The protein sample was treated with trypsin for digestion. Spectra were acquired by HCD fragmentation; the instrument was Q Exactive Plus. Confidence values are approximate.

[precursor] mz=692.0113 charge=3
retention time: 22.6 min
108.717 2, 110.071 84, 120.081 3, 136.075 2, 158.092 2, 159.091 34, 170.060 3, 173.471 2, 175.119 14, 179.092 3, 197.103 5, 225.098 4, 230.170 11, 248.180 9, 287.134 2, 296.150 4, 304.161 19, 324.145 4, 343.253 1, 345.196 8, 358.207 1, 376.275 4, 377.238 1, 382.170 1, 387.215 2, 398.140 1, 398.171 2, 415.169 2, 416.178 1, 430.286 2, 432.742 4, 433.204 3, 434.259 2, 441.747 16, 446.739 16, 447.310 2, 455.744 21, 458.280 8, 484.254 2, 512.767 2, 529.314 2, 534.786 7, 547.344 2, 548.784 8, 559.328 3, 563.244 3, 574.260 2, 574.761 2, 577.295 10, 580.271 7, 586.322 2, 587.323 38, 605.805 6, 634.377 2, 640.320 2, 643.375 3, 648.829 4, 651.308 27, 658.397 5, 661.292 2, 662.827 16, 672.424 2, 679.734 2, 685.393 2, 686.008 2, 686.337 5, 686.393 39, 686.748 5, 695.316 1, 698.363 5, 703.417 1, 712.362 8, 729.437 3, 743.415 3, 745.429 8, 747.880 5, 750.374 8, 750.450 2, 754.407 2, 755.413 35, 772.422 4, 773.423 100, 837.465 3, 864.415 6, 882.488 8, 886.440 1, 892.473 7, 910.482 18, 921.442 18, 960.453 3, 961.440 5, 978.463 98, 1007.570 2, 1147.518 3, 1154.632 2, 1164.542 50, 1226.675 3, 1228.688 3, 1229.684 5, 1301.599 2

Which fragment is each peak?
y1	175.119
y2	304.161
y3	433.204
y4	580.271
y5	651.308
y6	750.374
y7	864.415
y8	921.442
y9	978.463
y10	1164.542
y11	1301.599
b1	345.196
b2	458.280
b3	587.323
b4	686.393
b5	773.423
b6	910.482
b6^2+	455.744
b7^2+	548.784
b8^2+	577.295
b9^2+	605.805
b10^2+	662.827
b11^2+	712.362
b12^2+	747.880
y1-NH3	158.092
y2-NH3	287.134
y3-NH3	416.178
y4-NH3	563.244
y9-H2O	960.453
y9-NH3	961.440
y10-NH3	1147.518
y10-NH3^2+	574.260
b5-H2O	755.413
b6-H2O	892.473
b6-H2O^2+	446.739
a2	430.286
a3	559.328
a4	658.397
a5	745.429
a6	882.488
precursor-H2O^3+	686.008
precursor-NH3^3+	686.337
SH-CO internal	197.103
SH internal	225.098
HW-CO internal	296.150
HW internal	324.145
WGGN internal	415.169
imm. H	110.071
imm. F	120.081
imm. W	159.091
intact tag	230.170
y10-NH3^2+ M+1	574.761

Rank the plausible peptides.
#1 [TMT6plex]-DIEVSHWGGNVAFEER | 99%

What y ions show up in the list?
y1, y2, y3, y4, y5, y6, y7, y8, y9, y10 and y11.

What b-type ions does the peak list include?
b1, b2, b3, b4, b5, b6, b7, b8, b9, b10, b11 and b12.

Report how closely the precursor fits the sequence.
Calculation gives m/z 692.0112, hence an error of +0.1 ppm.